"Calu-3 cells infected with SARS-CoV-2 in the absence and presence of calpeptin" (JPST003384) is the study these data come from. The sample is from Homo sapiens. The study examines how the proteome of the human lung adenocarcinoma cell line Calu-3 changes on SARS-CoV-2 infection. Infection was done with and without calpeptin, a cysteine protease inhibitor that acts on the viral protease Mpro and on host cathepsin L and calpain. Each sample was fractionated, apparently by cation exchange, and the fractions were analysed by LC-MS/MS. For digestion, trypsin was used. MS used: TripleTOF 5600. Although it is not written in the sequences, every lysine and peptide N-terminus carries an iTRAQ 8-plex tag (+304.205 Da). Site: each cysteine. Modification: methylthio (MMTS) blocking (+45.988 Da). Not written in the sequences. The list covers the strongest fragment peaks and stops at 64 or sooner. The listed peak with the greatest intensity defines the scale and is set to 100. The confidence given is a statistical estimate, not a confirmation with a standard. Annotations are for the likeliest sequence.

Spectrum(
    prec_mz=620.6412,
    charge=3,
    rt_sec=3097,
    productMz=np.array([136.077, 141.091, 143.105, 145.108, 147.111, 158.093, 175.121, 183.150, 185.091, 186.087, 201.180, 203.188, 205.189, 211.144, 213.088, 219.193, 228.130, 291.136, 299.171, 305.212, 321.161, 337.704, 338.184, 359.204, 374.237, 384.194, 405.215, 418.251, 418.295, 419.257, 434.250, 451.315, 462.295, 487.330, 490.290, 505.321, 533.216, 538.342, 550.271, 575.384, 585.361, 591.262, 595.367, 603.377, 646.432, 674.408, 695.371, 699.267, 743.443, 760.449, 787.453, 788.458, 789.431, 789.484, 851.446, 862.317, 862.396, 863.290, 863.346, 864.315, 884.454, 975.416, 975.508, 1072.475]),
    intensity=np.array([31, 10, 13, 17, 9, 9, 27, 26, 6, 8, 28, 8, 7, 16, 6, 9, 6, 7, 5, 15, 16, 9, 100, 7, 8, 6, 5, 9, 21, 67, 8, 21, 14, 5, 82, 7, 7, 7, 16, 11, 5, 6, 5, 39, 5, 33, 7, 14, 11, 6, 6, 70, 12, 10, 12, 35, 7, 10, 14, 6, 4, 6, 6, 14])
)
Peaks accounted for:
y1 175.121
y2 338.184
y4 550.271
y5 699.267
y6 862.317
y7 975.416
y8 1072.475
b1 419.257
b2 490.290
b3 603.377
b4 674.408
b5 788.458
y1-NH3 158.093
y2-NH3 321.161
b3-H2O 585.361
a2 462.295
a3 575.384
int PL-CO 183.150
int PD-CO 185.091
int AN 186.087
int PL 211.144
int PD 213.088
int LAN 299.171
imm Y 136.077
whole tag 305.212
Call: NALANPLYCPDYR
Confidence in the match: 99%
Mods: only the fixed ones; Calculated mass: 1858.9013 Da; Precursor mass error: +0.3 ppm; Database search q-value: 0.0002; Source protein: Cytochrome b-c1 complex subunit 2, mitochondrial (UQCRC2, P22695); Position in protein: 184-196; Neutral mass: 1858.902 Da; Order taken from the database: P10-D11